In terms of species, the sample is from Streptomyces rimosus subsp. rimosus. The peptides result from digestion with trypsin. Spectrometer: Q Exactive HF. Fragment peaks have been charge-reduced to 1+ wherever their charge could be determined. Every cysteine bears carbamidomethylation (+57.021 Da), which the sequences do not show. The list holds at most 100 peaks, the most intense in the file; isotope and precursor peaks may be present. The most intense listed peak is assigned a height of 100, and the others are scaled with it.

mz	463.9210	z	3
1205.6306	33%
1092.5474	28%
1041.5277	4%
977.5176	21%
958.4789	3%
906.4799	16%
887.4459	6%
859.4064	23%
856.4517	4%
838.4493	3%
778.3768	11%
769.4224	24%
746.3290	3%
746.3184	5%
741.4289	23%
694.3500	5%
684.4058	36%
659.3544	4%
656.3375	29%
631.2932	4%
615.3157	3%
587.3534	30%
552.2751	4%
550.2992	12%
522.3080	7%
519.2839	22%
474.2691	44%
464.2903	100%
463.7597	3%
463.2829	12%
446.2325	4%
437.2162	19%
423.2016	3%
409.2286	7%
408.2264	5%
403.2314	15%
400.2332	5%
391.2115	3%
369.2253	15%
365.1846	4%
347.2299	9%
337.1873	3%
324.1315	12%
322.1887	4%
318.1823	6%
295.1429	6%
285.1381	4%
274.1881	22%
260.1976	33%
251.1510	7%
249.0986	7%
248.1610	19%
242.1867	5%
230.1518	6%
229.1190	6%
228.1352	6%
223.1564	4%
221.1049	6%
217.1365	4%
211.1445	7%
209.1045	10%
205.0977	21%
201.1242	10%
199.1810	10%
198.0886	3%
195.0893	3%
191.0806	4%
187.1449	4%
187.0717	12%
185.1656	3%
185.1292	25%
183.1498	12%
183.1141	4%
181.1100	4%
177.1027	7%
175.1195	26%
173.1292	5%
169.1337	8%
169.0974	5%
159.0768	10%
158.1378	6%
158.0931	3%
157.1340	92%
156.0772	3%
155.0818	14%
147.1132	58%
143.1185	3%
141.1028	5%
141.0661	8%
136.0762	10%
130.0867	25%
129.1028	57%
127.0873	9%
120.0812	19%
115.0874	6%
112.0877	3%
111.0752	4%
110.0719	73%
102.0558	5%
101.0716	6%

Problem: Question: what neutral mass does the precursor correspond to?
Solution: (m/z − 1.00728) × 3 = 1388.741 Da.

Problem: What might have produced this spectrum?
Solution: ALLDAHLHGDVTK
ID confidence: 0.99

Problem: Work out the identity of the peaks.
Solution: [(110.0719, "H immonium"), (111.0752, "H immonium iso1"), (129.1028, "y1-H2O+"), (130.0867, "y1-NH3+"), (147.1132, "y1+"), (157.1340, "a2+"), (158.1378, "a2+ iso1"), (185.1292, "b2+"), (230.1518, "y2-H2O+"), (248.1610, "y2+"), (322.1887, "internal-AHL"), (324.1315, "internal-DAH"), (347.2299, "y3+"), (423.2016, "internal-LHGD"), (437.2162, "internal-LDAH"), (519.2839, "y5+"), (656.3375, "y6+"), (769.4224, "y7+"), (906.4799, "y8+"), (977.5176, "y9+"), (1092.5474, "y10+"), (1205.6306, "y11+")]

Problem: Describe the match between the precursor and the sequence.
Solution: Computed m/z 463.9210, giving 0.0 ppm error.

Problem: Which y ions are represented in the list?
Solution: y1, y2, y3, y5, y6, y7, y8, y9, y10 and y11.